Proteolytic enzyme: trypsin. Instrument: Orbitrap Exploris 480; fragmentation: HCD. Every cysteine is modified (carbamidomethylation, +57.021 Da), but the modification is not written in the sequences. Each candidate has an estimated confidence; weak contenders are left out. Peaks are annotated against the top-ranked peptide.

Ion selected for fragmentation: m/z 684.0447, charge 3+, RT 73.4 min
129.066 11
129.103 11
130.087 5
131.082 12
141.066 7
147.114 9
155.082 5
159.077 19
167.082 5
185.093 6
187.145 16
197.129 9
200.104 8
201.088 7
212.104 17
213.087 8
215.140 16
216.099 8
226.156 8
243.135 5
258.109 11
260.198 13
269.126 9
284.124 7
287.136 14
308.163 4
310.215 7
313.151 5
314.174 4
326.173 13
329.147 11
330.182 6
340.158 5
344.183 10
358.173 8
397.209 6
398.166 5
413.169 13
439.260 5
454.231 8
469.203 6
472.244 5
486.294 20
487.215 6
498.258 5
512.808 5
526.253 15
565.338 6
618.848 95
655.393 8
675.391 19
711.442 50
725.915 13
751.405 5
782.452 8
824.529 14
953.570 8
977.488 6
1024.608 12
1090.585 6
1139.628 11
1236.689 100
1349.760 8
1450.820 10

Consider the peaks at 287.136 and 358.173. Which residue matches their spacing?
A residue mass of 71.037, that of alanine (A), matches the observed gap of 71.037.

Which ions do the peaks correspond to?
147.11 [y1 +K] | 260.20 [y2 +L] | 486.29 [y4 +PE] | 711.44 [y6 +PK] | 824.53 [y7 +L] | 953.57 [y8 +E] | 1024.61 [y9 +A] | 512.81 [y9++] | 1139.63 [y10 +D] | 1236.69 [y11 +P] | 618.85 [y11++] | 1349.76 [y12 +L] | 675.39 [y12++] | 1450.82 [y13 +T] | 725.92 [y13++] | 782.45 [y14++ +I] | 159.08 [b2 +AS] | 287.14 [b4 +AG] | 358.17 [b5 +A] | 487.22 [b6 +E] | 129.10 [y1-H2O] | 130.09 [y1-NH3] | 141.07 [b2-H2O] | 212.10 [b3-H2O] | 269.13 [b4-H2O] | 469.20 [b6-H2O] | 131.08 [a2] | 129.07 [AG internal] | 185.09 [PD-CO internal] | 187.15 [IT-CO internal] | 197.13 [IT-H2O internal] | 200.10 [AGA internal] | 201.09 [AE internal] | 213.09 [PD internal] | 215.14 [IT internal] | 216.10 [SAG internal] | 226.16 [PK internal] | 243.14 [EI internal] | 258.11 [GAE internal] | 284.12 [PDA internal] | 314.17 [AEI internal] | 326.17 [LPD internal] | 329.15 [AGAE internal] | 344.18 [EIT internal] | 397.21 [LPDA internal] | 413.17 [PDAE internal] | 526.25 [PDAEL internal] | 565.34 [PKPEL internal]

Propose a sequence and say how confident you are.
ASAGAEITLPDAELPKPELK
Match confidence: 0.99

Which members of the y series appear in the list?
y1, y2, y4, y6, y7, y8, y9, y10, y11, y12, y13 and y14.

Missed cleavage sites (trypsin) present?
None present.

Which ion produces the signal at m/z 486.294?
The ion observed at m/z 486.294 is y4. It represents the last 4 residues (PELK), charge 1+.

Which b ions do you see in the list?
b2, b4, b5 and b6.